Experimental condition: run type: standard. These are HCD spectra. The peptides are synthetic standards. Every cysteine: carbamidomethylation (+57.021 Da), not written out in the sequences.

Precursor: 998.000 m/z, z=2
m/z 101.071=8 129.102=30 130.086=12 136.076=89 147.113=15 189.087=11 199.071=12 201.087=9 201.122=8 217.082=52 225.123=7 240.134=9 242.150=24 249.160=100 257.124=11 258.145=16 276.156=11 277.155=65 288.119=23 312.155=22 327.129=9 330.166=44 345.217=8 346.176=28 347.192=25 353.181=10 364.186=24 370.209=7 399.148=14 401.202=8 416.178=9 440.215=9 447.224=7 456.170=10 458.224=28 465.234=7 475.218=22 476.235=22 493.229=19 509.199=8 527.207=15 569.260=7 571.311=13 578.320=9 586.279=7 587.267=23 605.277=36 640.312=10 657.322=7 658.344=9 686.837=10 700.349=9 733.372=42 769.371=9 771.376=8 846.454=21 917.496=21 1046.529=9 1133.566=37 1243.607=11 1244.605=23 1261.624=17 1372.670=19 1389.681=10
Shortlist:
1. YLSELQQSEALKEEAEK: 99%
Mods: none; Intensity explained: 83%; Cleavages seen: 15 of 16; Observed mass: 1993.985 Da; Order not fixed by the main ion series: Y1-L2
Peak identities: 101.071 -> imm. Q | 129.102 -> y1-18 | 130.086 -> y1-17 | 136.076 -> imm. Y | 147.113 -> y1 | 189.087 -> int(SE-28) | 199.071 -> int(SE-18) | 201.087 -> int(EA) | 201.122 -> int(LS) | 217.082 -> int(SE) | 242.150 -> int(LQ) | 249.160 -> a2 | 257.124 -> int(QQ) | 258.145 -> y2-18 | 276.156 -> y2 | 277.155 -> b2 | 288.119 -> int(SEA) | 330.166 -> y3-17 | 346.176 -> b3-18 | 347.192 -> y3 | 364.186 -> b3 | 370.209 -> int(LQQ) | 401.202 -> int(SEAL) | 416.178 -> int(QSEA) | 458.224 -> y4-18 | 465.234 -> a4 | 475.218 -> b4-18 | 476.235 -> y4 | 493.229 -> b4 | 587.267 -> y5-18 | 605.277 -> y5 | 686.837 -> y12-17^2 | 733.372 -> y6 | 846.454 -> y7 | 917.496 -> y8 | 1046.529 -> y9 | 1133.566 -> y10 | 1243.607 -> y11-18 | 1244.605 -> b11-18 | 1261.624 -> y11 | 1372.670 -> y12-17 | 1389.681 -> y12